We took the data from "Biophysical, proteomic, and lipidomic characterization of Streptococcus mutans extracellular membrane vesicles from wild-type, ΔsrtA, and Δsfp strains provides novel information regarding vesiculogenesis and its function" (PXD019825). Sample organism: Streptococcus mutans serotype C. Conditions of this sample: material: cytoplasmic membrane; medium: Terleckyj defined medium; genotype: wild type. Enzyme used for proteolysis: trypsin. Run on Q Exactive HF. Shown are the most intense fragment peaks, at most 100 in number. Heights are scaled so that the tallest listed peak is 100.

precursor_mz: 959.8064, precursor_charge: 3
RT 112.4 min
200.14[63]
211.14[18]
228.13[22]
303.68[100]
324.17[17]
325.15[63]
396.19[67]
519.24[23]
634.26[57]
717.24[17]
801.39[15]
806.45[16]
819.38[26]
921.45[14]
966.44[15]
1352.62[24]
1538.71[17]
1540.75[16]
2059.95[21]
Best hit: QVNAYATAPLFYSVGDTLFGKN(+0.98)GEDAK
Estimated confidence: 0.90
Lower-ranked matches: none
Modified residues: deamidation on N22
Elemental formula: C130H193N31O43
Theoretical neutral mass: 2876.3869 Da
Precursor mass error: +3.7 ppm
Intensity explained: 70%
Bonds covered: 7 of 26
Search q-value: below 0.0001
Protein: Maltose/maltodextrin ABC transporter, sugar-binding protein MalX (malX, Q8DT28)
Position in protein: 178-204
Protein's organism: Streptococcus mutans
Labelled peaks:
mz,ion
200.14,a2
211.14,PL internal
228.13,b2
324.17,b3-H2O
325.15,b3-NH3
396.19,b4-NH3
519.24,y5
634.26,y6
801.39,b8-H2O
819.38,y8
966.44,y9
1352.62,y13
1538.71,y15